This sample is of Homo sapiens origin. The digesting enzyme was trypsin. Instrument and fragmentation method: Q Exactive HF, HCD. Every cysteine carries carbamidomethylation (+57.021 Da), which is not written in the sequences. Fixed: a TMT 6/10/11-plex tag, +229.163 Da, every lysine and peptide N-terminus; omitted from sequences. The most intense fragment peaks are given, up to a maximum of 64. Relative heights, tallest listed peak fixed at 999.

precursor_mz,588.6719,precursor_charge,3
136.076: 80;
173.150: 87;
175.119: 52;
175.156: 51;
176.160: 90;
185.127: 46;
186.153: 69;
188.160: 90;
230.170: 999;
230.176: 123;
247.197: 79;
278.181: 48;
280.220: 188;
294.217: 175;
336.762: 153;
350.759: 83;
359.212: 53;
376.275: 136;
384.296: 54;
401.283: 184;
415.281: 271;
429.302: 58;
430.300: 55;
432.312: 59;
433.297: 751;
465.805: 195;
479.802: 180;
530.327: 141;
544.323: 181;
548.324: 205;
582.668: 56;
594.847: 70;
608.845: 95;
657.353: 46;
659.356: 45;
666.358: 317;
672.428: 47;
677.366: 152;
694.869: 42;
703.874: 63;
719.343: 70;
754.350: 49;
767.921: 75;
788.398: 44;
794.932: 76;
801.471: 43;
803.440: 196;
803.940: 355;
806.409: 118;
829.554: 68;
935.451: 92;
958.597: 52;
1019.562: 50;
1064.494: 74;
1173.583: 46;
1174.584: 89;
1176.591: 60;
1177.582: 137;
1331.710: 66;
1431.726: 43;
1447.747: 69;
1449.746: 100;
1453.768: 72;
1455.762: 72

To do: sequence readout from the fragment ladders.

The neutral mass calculated from the precursor m/z 588.6719 and charge 3+ is 1762.994 Da.

From a start of water plus a proton (19.018), the y ions read from the C-terminal end:
y1 376.275: +357.257 = K(+229.16)
y2 433.297: +57.022 = G
y3 548.324: +115.027 = D
y4 677.366: +129.042 = E
y5 806.409: +129.043 = E
y6 935.451: +129.042 = E
y7 1064.494: +129.043 = E
y8 1177.582: +113.088 = L/I
From the last y ion up to MH+: 586.42 = K(+229.16) with the terminal +229.16

b ions read from the N-terminal end; the starting point is a proton (1.007):
b 829.554: +828.547 = an unresolved gap
b 958.597: +129.043 = E
b 1331.710: +373.113 = an unresolved gap
The gap from the last b ion to the whole peptide (MH+, less water) is 414.28, which corresponds to perhaps G + K(+229.16) (order unknown)

The match is the peptide KLEEEEDGK. Its calculated mass is 1762.992 Da. The masses do not tell L from I, so that choice is not read from the ladders.

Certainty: very strong, 99%
Fragment annotation: 376.275 -> y1 | 433.297 -> y2 | 548.324 -> y3 | 677.366 -> y4 | 806.409 -> y5 | 935.451 -> y6 | 1064.494 -> y7 | 1177.582 -> y8 | 294.217 -> b1^2 | 350.759 -> b2^2 | 829.554 -> b3 | 415.281 -> b3^2 | 958.597 -> b4 | 479.802 -> b4^2 | 544.323 -> b5^2 | 608.845 -> b6^2 | 1331.710 -> b7 | 666.358 -> b7^2 | 694.869 -> b8^2 | 659.356 -> y4-H2O | 788.398 -> y5-H2O | 657.353 -> b7-H2O^2 | 582.668 -> precursor-H2O^3 | 230.170 -> cleaved tag